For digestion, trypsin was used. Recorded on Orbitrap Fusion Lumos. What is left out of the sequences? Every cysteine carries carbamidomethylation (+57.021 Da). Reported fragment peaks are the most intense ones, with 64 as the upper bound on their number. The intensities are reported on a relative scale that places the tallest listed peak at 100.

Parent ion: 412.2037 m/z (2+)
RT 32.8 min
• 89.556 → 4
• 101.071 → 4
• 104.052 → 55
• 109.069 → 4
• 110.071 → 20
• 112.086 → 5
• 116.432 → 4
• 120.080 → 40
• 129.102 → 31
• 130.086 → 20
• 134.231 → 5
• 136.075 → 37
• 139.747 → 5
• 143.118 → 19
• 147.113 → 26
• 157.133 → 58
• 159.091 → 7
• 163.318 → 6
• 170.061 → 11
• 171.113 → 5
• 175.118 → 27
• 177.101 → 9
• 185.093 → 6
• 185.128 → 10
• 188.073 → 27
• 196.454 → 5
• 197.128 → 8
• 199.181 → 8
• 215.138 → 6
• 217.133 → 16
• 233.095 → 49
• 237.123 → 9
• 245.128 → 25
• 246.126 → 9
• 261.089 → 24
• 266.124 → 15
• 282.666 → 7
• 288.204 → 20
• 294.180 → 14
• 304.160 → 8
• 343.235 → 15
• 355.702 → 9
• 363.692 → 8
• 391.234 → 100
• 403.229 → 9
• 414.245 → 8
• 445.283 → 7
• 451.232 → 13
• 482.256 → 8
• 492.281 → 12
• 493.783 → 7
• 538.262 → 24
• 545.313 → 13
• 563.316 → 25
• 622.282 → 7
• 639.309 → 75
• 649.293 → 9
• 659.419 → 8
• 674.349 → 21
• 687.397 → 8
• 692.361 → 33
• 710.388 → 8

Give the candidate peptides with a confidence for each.
#1 MEATPFK	0.99

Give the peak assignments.
mz,ion
391.23,y3
104.05,imm M
233.10,a2
120.08,imm F
692.36,y6
129.10,y1-18
147.11,y1
563.32,y5
261.09,b2
674.35,y6-18
130.09,y1-17
294.18,y2
545.31,y5-18
492.28,y4

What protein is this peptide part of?
Putative phosphatidylinositol 4-kinase alpha-like protein P2 (PI4KAP2, A4QPH2), residues 495 to 501 (other genes whose proteins hold it: 1).

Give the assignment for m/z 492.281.
mz=492.281; ion=y4; description=the last 4 residues (TPFK), charge 1+

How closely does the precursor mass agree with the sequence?
That is an error of -2.1 ppm, since the calculated m/z is 412.2046.

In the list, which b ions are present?
b2.